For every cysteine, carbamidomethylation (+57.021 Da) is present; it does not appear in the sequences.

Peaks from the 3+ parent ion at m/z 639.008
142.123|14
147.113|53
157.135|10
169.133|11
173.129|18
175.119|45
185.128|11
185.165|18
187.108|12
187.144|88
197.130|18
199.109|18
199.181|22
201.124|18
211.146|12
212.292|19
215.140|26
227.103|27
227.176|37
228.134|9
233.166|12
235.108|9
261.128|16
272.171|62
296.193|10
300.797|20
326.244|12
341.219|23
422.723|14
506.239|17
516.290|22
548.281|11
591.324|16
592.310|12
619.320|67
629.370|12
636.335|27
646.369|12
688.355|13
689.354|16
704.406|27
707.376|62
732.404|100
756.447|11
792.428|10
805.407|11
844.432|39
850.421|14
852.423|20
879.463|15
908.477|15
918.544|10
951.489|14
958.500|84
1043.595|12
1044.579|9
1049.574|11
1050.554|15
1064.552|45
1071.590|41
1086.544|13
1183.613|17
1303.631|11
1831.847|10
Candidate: RDFSLLPELHALSTGMK
P(correct): 0.99
Elemental formula: C85H139N23O25S | Calculated mass: 1914.0033 Da | Explained intensity: 41% | Backbone bonds with an ion: 8 of 16 | Organism: Rattus norvegicus | Measured neutral mass: 1914.002 Da
What each peak is: 147.113 (y1) | 636.335 (y6) | 707.376 (y7) | 844.432 (y8) | 422.723 (y8(2+)) | 1183.613 (y11) | 592.310 (y11(2+)) | 506.239 (b4) | 619.320 (b5) | 732.404 (b6) | 958.500 (b8) | 1071.590 (b9) | 261.128 (y2-17) | 591.324 (a5) | 704.406 (a6) | 1043.595 (a9) | 548.281 (int(PELHA))

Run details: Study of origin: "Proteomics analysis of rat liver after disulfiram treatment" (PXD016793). Organism: Rattus norvegicus. Experimental condition: strain: Sprague-Dawley; material: liver; treatment: none (standard diet alone); dose: 0 mg/kg body weight; medium: standard diet; time: 12 weeks. Protein digestion was performed with trypsin. Spectra from Q Exactive, fragmentation method HCD.